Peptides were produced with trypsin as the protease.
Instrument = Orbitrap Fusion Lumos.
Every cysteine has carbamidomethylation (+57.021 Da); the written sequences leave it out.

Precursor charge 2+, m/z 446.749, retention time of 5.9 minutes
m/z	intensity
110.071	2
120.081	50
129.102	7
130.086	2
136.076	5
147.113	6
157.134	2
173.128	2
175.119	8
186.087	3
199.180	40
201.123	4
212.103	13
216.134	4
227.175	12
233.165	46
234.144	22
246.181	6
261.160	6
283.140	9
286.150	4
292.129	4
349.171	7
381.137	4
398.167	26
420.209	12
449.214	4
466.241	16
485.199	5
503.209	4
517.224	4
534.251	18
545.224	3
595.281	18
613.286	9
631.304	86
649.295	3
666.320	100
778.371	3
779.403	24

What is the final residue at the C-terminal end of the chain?
Arginine, R.

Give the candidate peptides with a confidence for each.
LLAEYQR
Confidence: 0.99
Other possibilities: n/a

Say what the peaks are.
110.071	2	?
120.081	50	?
129.102	7	?
130.086	2	?
136.076	5	Imm-Y
147.113	6	?
157.134	2	?
173.128	2	?
175.119	8	y1
186.087	3	?
199.180	40	a2
201.123	4	?
212.103	13	?
216.134	4	?
227.175	12	b2
233.165	46	?
234.144	22	?
246.181	6	?
261.160	6	?
283.140	9	?
286.150	4	y2-NH3
292.129	4	?
349.171	7	?
381.137	4	?
398.167	26	?
420.209	12	?
449.214	4	y3-NH3
466.241	16	y3
485.199	5	?
503.209	4	?
517.224	4	?
534.251	18	?
545.224	3	?
595.281	18	y4
613.286	9	?
631.304	86	?
649.295	3	y5-NH3
666.320	100	y5
778.371	3	?
779.403	24	y6

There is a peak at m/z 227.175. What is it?
m/z 227.175 is b2: the first 2 residues (LL), charge 1+.

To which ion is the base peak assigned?
m/z 666.320 is assigned as y5, that is, the last 5 residues (AEYQR), charge 1+.